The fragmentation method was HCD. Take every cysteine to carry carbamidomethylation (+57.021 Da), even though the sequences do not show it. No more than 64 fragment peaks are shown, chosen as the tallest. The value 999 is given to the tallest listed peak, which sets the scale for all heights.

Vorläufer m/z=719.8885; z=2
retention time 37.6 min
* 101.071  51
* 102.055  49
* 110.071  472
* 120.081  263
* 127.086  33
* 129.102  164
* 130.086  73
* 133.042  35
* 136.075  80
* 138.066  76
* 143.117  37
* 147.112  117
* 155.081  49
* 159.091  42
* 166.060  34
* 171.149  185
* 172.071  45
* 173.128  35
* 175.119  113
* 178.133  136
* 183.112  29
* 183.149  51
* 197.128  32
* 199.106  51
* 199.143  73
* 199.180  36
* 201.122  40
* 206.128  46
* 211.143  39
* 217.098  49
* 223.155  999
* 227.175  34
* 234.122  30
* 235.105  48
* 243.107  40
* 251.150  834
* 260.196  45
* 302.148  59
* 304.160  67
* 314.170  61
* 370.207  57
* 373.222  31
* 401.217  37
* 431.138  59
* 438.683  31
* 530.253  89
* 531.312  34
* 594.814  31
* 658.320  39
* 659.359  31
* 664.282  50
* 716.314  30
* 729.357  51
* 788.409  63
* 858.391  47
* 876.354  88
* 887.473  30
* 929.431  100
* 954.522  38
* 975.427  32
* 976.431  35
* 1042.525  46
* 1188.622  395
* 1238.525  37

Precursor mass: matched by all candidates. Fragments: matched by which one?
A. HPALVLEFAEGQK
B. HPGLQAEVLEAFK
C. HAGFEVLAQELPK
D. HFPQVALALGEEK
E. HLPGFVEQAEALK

E: HLPGFVEQAEALK. Matched b and y ions per candidate: 1 for A, 1 for B, 1 for C, 1 for D and 8 for E.

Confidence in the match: 0.99
Interpreted peaks: imm. Q 101.071 | imm. E 102.055 | imm. H 110.071 | imm. F 120.081 | internal PG-CO 127.086 | y1-H2O+ 129.102 | y1-NH3+ 130.086 | y1+ 147.112 | internal PG 155.081 | internal LP-CO 183.149 | internal LP 211.143 | a2+ 223.155 | b2+ 251.150 | y2+ 260.196 | internal PGF 302.148 | internal EAL 314.170 | internal PGFV 401.217 | y5+ 531.312 | y11++ 594.814 | internal PGFVEQ 658.320 | y7+ 788.409 | y8+ 887.473 | y11+ 1188.622